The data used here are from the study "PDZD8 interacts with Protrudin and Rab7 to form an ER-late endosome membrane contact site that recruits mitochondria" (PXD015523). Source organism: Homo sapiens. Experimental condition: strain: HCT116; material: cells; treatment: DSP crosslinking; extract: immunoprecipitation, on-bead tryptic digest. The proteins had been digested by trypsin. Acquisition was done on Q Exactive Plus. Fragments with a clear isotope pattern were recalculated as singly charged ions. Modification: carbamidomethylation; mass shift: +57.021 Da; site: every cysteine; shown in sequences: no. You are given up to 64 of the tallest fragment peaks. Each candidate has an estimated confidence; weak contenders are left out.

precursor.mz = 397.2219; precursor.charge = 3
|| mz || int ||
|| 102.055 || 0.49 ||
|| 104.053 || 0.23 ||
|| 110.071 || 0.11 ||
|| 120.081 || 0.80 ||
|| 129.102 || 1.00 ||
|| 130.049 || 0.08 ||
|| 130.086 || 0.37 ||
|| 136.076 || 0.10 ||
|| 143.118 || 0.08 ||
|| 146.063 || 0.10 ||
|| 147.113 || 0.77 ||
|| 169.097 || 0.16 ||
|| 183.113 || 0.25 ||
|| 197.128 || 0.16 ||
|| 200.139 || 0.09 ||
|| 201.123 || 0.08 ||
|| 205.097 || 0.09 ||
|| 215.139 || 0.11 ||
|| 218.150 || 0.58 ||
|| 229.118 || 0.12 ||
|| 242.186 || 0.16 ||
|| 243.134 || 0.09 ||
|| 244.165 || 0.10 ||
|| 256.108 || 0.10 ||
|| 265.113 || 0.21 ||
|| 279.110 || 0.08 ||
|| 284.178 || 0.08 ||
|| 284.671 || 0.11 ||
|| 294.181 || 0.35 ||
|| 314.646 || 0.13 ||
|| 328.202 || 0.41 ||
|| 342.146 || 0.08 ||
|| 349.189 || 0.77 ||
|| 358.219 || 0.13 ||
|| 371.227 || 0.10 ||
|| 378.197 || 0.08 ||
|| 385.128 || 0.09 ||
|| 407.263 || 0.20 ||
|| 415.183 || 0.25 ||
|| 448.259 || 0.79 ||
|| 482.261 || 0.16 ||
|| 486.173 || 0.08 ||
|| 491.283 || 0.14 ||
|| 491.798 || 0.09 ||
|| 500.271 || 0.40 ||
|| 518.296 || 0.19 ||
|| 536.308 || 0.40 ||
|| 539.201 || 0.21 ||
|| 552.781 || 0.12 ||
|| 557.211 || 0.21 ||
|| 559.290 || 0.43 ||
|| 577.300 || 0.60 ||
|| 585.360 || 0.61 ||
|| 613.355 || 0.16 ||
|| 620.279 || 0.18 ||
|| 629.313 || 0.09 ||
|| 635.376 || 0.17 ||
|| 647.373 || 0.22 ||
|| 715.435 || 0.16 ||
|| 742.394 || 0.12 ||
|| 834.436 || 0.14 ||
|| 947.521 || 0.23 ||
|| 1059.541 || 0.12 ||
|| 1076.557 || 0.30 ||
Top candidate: LKEEIEVMAK
How sure: 99%
Runners-up: none in contention
Mods: none
Theoretical neutral mass: 1188.6424 Da
Intensity explained: 53%
Bond coverage: 9 of 9
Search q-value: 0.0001
Source protein: CAAX prenyl protease 1 homolog (ZMPSTE24, O75844)
Residues: 234-243
Neutral mass: 1188.644 Da
Order taken from the database: none
Peak assignments: 102.055 [imm E]; 104.053 [imm M]; 129.102 [y(1)-H2O+]; 130.086 [y(1)-NH3+]; 147.113 [y(1)+]; 200.139 [y(2)-H2O+]; 201.123 [y(2)-NH3+]; 218.150 [y(2)+]; 242.186 [b(2)+]; 349.189 [y(3)+]; 371.227 [b(3)+]; 448.259 [y(4)+]; 482.261 [b(4)-H2O+]; 500.271 [b(4)+]; 559.290 [y(5)-H2O+]; 577.300 [y(5)+]; 585.360 [a(5)+]; 613.355 [b(5)+]; 742.394 [b(6)+]; 1059.541 [y(9)-NH3+]; 1076.557 [y(9)+]